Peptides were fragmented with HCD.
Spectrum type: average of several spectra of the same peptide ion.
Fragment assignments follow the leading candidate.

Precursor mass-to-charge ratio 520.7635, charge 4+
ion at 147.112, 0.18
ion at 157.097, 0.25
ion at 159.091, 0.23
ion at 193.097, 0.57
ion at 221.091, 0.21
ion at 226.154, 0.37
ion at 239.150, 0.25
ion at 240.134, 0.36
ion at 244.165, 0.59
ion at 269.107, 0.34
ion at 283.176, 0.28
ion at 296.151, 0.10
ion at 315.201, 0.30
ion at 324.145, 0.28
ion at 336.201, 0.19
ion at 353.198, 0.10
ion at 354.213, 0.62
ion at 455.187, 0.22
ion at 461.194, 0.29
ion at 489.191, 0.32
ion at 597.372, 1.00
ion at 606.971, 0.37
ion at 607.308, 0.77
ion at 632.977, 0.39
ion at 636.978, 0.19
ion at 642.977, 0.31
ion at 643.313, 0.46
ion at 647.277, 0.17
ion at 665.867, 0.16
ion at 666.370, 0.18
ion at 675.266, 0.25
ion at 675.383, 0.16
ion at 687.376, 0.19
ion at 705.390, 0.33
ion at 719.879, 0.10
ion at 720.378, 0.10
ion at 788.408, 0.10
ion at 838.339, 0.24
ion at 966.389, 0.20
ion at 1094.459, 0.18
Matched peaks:
y1 +K	147.112
y2 +P	244.165
y3 +A	315.201
y6 +PGK	597.372
b2 +VG	157.097
y2-H2O	226.154
internal PGK	283.176
internal PGKA	354.213
internal MHW	455.187
internal GYMH	489.191
imm W	159.091
Potential peptides: {"VGYMHWYQQK[+162.0528]PGKAPK": "strong"}
PTMs: a hexose on K10; Elemental formula: C96H142N24O26S; Calculated monoisotopic mass: 2079.0248 Da